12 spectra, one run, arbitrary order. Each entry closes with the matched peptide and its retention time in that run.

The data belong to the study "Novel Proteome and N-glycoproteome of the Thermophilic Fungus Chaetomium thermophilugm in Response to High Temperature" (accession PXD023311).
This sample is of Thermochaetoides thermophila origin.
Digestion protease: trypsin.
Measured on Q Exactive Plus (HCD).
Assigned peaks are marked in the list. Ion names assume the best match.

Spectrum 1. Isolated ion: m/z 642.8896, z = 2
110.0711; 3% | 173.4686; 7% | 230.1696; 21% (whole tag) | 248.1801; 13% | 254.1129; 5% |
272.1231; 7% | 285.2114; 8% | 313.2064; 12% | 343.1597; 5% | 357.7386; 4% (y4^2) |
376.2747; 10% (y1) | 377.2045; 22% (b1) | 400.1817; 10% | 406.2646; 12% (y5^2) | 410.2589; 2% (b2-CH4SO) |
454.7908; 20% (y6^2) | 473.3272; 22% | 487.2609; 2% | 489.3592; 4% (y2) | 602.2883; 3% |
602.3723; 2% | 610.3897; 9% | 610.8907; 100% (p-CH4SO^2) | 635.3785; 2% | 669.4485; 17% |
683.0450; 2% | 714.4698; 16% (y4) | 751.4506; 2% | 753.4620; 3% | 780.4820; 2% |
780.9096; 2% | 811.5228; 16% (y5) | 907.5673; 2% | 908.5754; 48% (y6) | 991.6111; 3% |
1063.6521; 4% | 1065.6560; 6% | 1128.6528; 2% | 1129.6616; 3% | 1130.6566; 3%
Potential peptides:
  (tmt)-M(ox)PPPQIK(tmt) (firm)
Retention time: 13.3 min

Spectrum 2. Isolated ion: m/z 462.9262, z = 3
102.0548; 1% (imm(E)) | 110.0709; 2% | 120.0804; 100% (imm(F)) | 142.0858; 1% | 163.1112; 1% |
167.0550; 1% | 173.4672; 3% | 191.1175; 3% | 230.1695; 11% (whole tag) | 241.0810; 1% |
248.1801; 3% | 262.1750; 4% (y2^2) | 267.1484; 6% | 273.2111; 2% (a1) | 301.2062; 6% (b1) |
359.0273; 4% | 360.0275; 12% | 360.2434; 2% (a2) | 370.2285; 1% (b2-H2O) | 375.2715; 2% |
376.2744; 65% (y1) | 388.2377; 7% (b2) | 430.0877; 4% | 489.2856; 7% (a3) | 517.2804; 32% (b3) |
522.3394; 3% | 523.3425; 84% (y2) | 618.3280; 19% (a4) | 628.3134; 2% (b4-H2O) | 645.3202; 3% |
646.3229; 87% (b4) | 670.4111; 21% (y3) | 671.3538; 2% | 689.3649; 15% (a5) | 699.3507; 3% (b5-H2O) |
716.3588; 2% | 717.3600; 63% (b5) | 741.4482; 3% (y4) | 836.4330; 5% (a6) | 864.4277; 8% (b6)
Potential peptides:
  (tmt)-ASEEAFFK(tmt) (firm)
Retention time: 22.8 min

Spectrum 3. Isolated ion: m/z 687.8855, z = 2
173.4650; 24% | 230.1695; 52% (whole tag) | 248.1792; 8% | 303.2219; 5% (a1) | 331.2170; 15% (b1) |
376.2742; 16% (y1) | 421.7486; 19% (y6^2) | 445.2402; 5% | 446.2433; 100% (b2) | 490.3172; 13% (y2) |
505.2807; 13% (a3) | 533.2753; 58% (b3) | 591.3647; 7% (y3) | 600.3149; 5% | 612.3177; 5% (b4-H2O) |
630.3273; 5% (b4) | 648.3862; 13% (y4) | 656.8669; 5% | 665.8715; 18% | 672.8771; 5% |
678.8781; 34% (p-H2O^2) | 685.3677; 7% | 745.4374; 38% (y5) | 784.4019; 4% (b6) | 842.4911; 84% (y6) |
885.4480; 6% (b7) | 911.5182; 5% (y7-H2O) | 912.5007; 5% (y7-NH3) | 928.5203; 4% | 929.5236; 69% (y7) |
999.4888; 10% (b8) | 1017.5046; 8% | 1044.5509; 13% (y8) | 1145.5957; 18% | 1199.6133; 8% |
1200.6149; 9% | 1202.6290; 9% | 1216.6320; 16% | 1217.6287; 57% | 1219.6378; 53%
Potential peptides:
  (tmt)-TDSPPGTNK(tmt) (firm)
Retention time: 9.3 min

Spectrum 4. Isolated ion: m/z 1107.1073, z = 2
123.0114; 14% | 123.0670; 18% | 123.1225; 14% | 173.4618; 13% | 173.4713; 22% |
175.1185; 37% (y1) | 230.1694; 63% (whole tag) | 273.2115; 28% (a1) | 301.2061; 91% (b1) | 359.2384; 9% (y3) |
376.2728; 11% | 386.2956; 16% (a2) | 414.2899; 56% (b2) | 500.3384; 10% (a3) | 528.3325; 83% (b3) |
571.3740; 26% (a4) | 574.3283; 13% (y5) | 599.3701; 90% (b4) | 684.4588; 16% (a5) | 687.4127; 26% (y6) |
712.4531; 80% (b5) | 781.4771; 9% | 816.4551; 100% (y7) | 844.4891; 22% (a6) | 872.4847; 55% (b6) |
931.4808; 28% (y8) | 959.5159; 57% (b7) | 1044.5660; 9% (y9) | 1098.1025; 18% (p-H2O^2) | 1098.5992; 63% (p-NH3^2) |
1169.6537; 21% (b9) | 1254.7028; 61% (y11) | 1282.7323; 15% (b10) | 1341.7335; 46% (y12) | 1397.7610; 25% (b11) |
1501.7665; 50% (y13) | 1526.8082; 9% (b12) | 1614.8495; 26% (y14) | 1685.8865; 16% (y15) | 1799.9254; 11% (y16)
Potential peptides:
  (tmt)-ALNALC(cam)SPLIDELNTALR (firm)
Retention time: 34.7 min

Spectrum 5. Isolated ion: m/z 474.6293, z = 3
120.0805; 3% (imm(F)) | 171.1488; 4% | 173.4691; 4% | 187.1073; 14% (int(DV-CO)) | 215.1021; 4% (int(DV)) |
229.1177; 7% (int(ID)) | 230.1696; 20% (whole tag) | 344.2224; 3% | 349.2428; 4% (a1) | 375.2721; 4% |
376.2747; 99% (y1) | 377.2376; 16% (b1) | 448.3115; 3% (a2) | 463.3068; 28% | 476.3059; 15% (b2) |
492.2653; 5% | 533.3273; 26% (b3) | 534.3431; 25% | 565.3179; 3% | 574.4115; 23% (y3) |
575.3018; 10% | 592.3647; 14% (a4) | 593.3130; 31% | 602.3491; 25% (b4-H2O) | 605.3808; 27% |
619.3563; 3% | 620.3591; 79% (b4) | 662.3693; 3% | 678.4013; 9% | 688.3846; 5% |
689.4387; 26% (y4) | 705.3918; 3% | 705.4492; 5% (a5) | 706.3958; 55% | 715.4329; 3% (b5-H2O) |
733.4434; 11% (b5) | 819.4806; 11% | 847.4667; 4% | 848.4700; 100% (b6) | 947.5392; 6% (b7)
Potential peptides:
  (tmt)-FVGSIDVVK(tmt) (firm)
Retention time: 26.1 min

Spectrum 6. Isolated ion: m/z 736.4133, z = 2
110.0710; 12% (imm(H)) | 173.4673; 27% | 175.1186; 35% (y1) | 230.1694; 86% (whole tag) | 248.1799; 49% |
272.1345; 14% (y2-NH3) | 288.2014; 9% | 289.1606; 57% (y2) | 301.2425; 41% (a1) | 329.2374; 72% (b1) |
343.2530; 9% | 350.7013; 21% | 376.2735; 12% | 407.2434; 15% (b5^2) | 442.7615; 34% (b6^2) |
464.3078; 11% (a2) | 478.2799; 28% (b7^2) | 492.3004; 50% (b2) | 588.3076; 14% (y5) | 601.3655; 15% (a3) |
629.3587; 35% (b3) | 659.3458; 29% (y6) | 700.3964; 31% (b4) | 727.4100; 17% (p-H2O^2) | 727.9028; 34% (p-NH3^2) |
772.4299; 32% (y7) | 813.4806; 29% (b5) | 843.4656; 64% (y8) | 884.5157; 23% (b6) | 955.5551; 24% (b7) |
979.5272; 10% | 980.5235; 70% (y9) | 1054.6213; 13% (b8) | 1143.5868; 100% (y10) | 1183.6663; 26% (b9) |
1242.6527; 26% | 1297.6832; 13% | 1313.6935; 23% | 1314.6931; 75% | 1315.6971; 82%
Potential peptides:
  (tmt)-VYHALAAVENR (firm)
Retention time: 17.3 min

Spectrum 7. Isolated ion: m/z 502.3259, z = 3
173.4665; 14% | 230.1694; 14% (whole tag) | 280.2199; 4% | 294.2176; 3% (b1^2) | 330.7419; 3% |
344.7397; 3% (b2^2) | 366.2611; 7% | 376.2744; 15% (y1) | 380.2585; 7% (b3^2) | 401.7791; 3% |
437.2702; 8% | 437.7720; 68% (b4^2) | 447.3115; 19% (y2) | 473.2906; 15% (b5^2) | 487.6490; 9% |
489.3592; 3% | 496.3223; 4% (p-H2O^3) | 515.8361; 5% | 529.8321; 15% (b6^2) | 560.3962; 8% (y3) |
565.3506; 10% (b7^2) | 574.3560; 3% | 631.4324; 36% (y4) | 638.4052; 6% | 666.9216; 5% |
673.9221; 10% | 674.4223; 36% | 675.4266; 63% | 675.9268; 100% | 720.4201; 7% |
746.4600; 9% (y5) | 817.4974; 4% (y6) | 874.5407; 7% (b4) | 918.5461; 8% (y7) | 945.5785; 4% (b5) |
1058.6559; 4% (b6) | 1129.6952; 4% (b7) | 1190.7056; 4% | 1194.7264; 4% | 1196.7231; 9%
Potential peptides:
  (tmt)-K(tmt)TADALAK(tmt) (firm)
Retention time: 12.8 min

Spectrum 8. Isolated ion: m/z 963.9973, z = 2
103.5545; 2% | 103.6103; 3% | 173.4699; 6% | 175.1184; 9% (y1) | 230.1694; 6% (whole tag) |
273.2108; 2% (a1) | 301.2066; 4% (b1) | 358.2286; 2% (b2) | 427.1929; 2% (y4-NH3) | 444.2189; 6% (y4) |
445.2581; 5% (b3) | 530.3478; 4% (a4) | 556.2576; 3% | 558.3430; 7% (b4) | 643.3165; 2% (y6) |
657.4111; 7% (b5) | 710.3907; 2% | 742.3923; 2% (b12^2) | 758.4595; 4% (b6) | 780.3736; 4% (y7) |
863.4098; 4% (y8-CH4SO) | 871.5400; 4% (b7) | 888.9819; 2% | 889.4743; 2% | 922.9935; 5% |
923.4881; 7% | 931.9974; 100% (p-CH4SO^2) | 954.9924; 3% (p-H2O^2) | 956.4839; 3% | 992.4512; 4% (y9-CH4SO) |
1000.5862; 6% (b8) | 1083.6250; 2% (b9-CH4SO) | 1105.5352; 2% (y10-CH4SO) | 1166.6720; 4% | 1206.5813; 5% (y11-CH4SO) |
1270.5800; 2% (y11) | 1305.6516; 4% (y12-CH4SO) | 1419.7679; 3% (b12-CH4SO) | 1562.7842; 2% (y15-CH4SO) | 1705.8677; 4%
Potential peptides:
  (tmt)-AGSIVTIEM(ox)HAQPGDR (firm)
Retention time: 16.6 min

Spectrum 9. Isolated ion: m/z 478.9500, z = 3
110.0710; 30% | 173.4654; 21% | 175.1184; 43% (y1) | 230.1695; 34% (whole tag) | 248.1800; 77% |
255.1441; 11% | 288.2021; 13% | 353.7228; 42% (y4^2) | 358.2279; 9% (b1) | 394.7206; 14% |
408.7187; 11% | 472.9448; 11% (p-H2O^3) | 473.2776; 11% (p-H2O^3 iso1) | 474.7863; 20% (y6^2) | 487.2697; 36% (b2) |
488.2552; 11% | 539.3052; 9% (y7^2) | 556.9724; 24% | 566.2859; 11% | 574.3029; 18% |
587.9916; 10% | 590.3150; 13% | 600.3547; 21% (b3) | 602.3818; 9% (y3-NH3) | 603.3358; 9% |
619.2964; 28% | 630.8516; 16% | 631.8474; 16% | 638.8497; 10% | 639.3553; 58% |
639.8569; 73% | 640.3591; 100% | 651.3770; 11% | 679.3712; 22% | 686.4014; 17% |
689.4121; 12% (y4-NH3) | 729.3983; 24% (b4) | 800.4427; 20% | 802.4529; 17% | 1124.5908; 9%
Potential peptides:
  (tmt)-QELESSK(tmt)R (firm)
Retention time: 8.7 min

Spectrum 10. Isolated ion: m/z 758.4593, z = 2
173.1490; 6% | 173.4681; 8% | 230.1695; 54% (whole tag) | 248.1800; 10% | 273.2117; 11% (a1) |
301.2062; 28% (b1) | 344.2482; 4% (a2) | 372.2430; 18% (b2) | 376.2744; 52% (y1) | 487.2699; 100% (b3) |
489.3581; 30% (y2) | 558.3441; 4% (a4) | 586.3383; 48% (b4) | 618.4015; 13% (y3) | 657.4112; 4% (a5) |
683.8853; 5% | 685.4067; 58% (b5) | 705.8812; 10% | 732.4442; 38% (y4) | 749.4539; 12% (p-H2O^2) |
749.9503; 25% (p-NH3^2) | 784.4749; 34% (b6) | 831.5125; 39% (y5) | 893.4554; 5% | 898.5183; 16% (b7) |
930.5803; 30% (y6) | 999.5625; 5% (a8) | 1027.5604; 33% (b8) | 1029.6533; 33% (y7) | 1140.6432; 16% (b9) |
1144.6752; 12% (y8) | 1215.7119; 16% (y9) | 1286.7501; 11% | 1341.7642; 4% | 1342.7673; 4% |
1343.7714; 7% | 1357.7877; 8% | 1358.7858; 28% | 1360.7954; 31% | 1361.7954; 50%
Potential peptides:
  (tmt)-AADVVVNEIK(tmt) (firm)
Retention time: 21.8 min

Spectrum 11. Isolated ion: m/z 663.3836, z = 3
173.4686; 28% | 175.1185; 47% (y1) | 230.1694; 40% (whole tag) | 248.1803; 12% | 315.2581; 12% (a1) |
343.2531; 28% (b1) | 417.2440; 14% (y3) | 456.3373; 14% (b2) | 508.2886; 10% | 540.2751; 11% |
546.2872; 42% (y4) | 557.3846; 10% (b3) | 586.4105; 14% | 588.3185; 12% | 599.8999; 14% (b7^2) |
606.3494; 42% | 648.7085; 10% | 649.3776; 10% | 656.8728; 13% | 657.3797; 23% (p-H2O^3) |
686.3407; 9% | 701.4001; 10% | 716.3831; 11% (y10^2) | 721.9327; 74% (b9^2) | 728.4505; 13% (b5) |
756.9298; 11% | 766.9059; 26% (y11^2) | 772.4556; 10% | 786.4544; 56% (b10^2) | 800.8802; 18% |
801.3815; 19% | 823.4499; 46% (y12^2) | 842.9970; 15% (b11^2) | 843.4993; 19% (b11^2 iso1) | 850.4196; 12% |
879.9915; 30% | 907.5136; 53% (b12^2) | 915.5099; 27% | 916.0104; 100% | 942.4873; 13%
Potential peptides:
  (tmt)-LLTGNLK(tmt)EDEIER (firm)
Retention time: 21.6 min

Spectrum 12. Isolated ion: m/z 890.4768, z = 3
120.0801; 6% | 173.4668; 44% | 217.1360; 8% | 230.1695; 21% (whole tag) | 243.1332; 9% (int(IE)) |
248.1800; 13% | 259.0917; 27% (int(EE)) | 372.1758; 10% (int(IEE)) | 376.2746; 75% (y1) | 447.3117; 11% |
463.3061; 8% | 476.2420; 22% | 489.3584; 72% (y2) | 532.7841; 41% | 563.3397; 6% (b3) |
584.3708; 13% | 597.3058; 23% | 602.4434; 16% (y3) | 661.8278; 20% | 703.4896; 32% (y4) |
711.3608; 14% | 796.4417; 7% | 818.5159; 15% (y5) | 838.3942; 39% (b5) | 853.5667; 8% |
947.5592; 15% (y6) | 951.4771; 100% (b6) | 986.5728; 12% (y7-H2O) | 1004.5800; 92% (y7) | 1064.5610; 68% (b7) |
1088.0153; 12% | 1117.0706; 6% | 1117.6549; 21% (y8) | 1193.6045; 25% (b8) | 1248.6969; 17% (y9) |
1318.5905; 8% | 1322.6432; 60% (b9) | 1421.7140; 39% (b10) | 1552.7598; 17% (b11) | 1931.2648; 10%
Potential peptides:
  (tmt)-LGYC(cam)DLIEEVMIGEDTLIK(tmt) (firm)
Retention time: 37.5 min